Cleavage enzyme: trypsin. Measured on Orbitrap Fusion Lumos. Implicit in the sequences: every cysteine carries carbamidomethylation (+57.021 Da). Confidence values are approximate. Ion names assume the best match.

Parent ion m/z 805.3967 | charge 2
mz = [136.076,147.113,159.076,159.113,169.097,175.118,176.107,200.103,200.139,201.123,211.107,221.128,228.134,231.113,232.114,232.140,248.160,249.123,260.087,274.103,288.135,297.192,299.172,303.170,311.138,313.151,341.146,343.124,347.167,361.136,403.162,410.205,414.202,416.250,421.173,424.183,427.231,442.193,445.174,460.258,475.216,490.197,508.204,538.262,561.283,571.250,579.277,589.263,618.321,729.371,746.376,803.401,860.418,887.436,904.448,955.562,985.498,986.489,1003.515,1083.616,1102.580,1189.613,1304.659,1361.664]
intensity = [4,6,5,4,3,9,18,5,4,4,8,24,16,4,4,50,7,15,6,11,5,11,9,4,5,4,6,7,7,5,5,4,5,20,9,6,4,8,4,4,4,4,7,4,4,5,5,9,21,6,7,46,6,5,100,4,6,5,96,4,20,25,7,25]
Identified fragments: 175.118 (y1 +R), 232.140 (y2 +G), 347.167 (y3 +N[Deamidated]), 618.321 (y6 +GTI), 746.376 (y7 +Q), 803.401 (y8 +G), 904.448 (y9 +T), 1003.515 (y10 +V), 1102.580 (y11 +V), 1189.613 (y12 +S), 1361.664 (y14 +GD), 249.123 (b2 +FT), 421.173 (b4 +GD), 508.204 (b5 +S), 985.498 (y10-H2O), 986.489 (y10-NH3), 231.113 (b2-H2O), 288.135 (b3-H2O), 403.162 (b4-H2O), 490.197 (b5-H2O), 589.263 (b6-H2O), 221.128 (a2), 159.076 (int TG), 201.123 (int VT), 260.087 (int GDS), 274.103 (int TGD), 361.136 (int TGDS)
Peptide: FTGDSVVTGQGTIN[Deamidated]GR - 99%
Modified residues: deamidation on N14
Molecular formula: C67H108N20O26
Theoretical neutral mass: 1608.7744 Da
Cleavages seen: 11 of 15
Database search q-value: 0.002
Observed mass: 1608.779 Da